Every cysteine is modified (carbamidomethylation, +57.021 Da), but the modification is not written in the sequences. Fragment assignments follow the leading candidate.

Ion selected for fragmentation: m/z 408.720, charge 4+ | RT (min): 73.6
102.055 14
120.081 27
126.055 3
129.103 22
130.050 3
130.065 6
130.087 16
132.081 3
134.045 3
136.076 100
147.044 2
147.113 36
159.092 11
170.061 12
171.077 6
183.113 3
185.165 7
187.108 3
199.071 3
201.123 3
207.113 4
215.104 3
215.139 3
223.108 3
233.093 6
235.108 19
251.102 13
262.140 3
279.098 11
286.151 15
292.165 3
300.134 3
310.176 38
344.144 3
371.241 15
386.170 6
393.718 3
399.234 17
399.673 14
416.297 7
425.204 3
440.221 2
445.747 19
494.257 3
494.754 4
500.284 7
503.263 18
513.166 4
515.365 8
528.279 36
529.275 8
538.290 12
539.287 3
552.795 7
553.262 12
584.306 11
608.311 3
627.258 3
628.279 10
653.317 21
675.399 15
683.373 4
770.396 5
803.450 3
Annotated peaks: {"147.113": "y(1)", "528.279": "b(4)", "129.103": "y(1)-H2O", "445.747": "y(7)++", "503.263": "y(8)++", "399.234": "b(3)", "130.087": "y(1)-NH3", "286.151": "b(2)", "675.399": "y(5)", "371.241": "a(3)", "102.055": "E immonium", "515.365": "y(4)", "416.297": "y(3)", "552.795": "y(9)++", "500.284": "a(4)", "494.754": "y(8)-NH3++", "608.311": "y(10)-H2O++", "344.144": "int. EVD", "393.718": "y(6)-NH3++", "803.450": "y(6)", "494.257": "y(8)-H2O++"}
Top candidate: RELEVDSQCVRIK
Assignment confidence: 0.99
PTMs: only the fixed ones | Chemical formula: C67H118N22O23S | Theoretical neutral mass: 1630.8461 Da | Matched intensity: 39% | Source protein: Lysine-specific demethylase 9 (RSBN1, Q5VWQ0) | Species: Homo sapiens | Order not shown by the fragments: R1-E2, R11-I12

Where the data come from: The sample derives from Homo sapiens. Sample details: material: colorectal tissue, microdissected cells (FFPE); clinical group: cancer. Digested with trypsin. Fragmentation: HCD.